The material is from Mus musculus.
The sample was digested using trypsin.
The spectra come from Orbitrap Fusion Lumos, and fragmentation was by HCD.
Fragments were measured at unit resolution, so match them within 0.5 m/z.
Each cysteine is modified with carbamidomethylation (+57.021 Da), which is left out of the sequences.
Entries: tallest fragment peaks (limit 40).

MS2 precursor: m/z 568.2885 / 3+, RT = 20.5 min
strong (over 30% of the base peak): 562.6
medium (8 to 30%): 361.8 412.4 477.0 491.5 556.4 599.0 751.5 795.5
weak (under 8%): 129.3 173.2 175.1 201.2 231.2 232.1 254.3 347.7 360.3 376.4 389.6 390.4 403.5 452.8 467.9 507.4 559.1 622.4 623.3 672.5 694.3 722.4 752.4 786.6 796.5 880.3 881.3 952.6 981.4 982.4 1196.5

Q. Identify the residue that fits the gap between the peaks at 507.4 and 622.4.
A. The difference is 115.0, which corresponds to aspartate (D), residue mass 115.0.

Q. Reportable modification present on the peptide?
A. No, nothing to report.

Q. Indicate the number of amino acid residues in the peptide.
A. Peptide length = 14 residues.

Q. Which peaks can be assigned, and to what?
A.
175.1  y1
232.1  y2
360.3  y3
507.4  y4
254.3  y4 2+
622.4  y5
751.5  y6
376.4  y6 2+
880.3  y7
981.4  y8
795.5  y13 2+
201.2  b2
722.4  b6
361.8  b6 2+
412.4  b7 2+
952.6  b8
477.0  b8 2+
1196.5  b10
599.0  b10 2+
786.6  y13-H2O 2+
403.5  b7-H2O 2+
467.9  b8-H2O 2+
491.5  y8 2+ or b12 3+
562.6  p-H2O 3+
623.3  y5 13C
752.4  y6 13C
881.3  y7 13C
982.4  y8 13C

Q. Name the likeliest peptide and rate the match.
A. LSVREHTEEDFKGR
Match probability: 99%

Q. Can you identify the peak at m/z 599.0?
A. Peak m/z 599.0 -> b10 2+: the first 10 residues (LSVREHTEED), charge 2+.

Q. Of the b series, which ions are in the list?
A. b2, b6, b7, b8 and b10.

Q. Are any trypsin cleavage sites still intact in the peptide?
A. Uncut after R4 and K12; total 2.

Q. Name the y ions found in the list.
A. y1, y2, y3, y4, y5, y6, y7, y8 and y13.